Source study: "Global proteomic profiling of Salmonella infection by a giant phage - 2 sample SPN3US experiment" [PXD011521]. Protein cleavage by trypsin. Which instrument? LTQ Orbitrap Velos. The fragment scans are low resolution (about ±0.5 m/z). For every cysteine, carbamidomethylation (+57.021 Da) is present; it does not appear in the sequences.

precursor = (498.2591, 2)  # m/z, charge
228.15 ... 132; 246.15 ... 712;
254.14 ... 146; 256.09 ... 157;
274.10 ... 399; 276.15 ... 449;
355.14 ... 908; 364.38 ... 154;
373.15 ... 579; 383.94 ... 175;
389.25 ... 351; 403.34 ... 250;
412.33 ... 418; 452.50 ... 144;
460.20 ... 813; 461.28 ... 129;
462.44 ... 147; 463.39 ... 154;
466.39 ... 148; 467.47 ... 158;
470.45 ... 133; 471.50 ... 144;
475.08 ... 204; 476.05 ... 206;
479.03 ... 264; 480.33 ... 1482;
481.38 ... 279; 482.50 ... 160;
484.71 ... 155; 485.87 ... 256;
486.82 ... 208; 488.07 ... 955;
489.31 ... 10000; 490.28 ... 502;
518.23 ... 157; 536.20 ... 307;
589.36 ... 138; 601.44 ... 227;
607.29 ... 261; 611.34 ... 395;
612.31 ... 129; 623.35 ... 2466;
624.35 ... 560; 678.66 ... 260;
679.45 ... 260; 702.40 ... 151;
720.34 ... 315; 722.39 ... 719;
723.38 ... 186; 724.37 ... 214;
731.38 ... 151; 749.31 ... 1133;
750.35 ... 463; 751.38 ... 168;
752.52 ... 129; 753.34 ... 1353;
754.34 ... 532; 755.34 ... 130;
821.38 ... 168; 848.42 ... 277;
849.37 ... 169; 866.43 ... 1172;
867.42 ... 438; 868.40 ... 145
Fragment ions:
246.15 → a3
274.10 → b3
276.15 → y2
355.14 → b4-H2O
373.15 → b4
389.25 → y3
412.33 → y7^2
460.20 → y4
461.28 → y4 M+1
489.31 → prec-H2O^2
536.20 → b5
607.29 → b6
623.35 → y5
624.35 → y5 M+1
720.34 → b7
722.39 → y6
723.38 → y6 M+1
Putative IDs:
* DGTVYAITR, 99%
Formula: C43H70N12O15
Monoisotopic mass: 994.5084 Da
Mass error: -4.7 ppm
Matched intensity: 56%
Backbone bonds with an ion: 6 of 8
Order taken from the database: D1-G2, T8-R9